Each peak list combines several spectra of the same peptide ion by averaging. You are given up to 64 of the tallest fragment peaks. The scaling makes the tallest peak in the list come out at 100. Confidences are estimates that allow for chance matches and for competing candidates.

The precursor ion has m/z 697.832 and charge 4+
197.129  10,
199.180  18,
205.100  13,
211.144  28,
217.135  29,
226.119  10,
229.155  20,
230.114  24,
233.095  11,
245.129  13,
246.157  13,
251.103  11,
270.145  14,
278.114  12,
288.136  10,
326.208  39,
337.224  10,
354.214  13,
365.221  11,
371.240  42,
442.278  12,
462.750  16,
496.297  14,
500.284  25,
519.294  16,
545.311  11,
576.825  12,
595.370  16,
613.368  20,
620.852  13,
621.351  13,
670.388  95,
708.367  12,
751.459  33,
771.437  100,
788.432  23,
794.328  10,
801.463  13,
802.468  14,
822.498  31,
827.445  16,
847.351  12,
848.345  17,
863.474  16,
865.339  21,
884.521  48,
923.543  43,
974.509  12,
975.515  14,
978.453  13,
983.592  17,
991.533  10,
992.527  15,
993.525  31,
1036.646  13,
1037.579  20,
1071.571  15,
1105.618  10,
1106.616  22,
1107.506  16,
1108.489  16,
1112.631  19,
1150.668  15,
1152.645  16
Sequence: TMMQDAGFESVDYYNLTAGVVALHR (prob. 0.90)
Monoisotopic mass: 2787.2996 Da | Explained intensity: 16% | Order not fixed by the main ion series: T1-M2, M3-Y14, G19-V20, A22-R25
Peak identities:
m/z 496.30: y_4+
m/z 595.37: y_5+
m/z 751.46: y_7+
m/z 822.50: y_8+
m/z 923.54: y_9+
m/z 1036.65: y_10+
m/z 1150.67: y_11+
m/z 233.10: b_2+
m/z 865.34: b_8-NH3+
m/z 205.10: a_2+

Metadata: Sample species: Escherichia coli. Note that fragmentation was by HCD.